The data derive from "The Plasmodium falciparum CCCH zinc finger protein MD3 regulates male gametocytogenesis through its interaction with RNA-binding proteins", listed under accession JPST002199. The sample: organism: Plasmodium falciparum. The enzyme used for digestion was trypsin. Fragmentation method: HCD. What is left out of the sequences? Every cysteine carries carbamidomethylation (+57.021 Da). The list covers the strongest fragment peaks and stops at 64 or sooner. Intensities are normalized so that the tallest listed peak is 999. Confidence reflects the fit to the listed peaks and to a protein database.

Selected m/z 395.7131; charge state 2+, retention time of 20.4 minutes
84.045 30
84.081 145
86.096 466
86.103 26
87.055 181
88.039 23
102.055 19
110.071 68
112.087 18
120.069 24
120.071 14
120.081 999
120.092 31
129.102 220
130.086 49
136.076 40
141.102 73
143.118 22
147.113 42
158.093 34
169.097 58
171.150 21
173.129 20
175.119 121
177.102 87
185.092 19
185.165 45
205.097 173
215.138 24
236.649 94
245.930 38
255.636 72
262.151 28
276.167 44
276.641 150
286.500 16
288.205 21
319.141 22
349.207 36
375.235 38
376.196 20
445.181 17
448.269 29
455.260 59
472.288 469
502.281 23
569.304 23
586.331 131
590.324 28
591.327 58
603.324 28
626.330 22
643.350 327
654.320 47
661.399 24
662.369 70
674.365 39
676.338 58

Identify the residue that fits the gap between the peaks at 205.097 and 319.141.
Observed difference: 114.044. Matching residue: asparagine (N). Residue mass: 114.043.

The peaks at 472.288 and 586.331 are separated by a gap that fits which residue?
The spacing comes out at 114.043. That corresponds to asparagine (N), residue mass 114.043.

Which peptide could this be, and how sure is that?
1. FGNPSLR: confident

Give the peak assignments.
175.12: y1 +R, 288.21: y2 +L, 375.24: y3 +S, 472.29: y4 +P, 236.65: y4^2, 586.33: y5 +N, 643.35: y6 +G, 205.10: b2 +FG, 319.14: b3 +N, 158.09: y1-NH3, 455.26: y4-NH3, 569.30: y5-NH3, 626.33: y6-NH3, 177.10: a2, 185.09: internal-PS, 86.10: imm(L/I), 87.06: imm(N), 112.09: imm(R-NH3), 120.08: imm(F)

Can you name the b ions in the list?
b2 and b3.